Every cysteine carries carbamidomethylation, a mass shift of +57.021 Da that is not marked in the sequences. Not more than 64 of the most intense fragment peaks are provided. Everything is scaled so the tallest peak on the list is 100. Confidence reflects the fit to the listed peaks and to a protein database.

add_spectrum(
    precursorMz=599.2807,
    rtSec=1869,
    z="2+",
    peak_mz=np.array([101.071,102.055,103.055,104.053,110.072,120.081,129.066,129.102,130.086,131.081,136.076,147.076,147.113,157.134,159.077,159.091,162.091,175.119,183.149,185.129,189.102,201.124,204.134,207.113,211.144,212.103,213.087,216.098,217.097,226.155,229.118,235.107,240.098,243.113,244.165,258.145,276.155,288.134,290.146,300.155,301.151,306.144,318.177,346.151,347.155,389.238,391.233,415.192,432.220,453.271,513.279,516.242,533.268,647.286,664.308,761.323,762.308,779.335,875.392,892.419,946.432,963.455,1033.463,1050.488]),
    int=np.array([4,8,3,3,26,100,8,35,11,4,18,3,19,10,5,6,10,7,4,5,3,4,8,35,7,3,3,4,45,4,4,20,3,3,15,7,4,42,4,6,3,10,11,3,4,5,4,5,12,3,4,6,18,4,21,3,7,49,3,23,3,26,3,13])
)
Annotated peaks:
104.05  M immonium
120.08  F immonium
129.10  y1-H2O
130.09  y1-NH3
131.08  internal SA-CO
147.11  y1
157.13  internal AL-CO
159.08  internal SA
185.13  internal AL
201.12  internal LD-CO
204.13  y2
207.11  a2
216.10  internal TN
217.10  b2-H2O
229.12  internal LD
235.11  b2
288.13  b3-H2O
300.16  internal ALD
301.15  y3-NH3
306.14  b3
318.18  y3
415.19  y4-NH3
432.22  y4
516.24  b5-H2O
533.27  y5
647.29  b6-H2O
664.31  y6
761.32  y7-H2O
762.31  y7-NH3
779.34  y7
875.39  y8-NH3
892.42  y8
946.43  y9-NH3
963.46  y9
1033.46  y10-NH3
1050.49  y10
Peptide call: FSALDMTNNGK (99%)
Theoretical neutral mass: 1196.5496 Da; Explained intensity: 77%

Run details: The protease used was trypsin. The data come from Q Exactive HF-X.